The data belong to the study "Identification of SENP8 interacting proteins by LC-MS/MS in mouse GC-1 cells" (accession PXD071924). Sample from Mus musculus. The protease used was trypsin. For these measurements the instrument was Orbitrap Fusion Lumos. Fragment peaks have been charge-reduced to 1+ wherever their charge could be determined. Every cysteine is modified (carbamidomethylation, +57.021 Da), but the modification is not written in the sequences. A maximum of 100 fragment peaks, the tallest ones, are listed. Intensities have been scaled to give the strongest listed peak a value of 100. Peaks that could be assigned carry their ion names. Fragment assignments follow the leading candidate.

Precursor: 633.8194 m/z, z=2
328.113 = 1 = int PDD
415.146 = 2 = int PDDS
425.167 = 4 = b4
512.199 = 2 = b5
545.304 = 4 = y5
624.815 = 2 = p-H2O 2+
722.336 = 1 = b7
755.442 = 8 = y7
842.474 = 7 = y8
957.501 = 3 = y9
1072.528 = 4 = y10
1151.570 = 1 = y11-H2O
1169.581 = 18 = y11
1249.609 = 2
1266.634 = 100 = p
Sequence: PPDDSPLPVSSR (confident)
Modifications: none
Elemental formula: C54H87N15O20
Calculated mass: 1265.6252 Da
Share of listed intensity explained: 99%
Cleavages seen: 6 of 11
Species: Mus musculus
Measured neutral mass: 1265.624 Da
Termini: one end was not made by the enzyme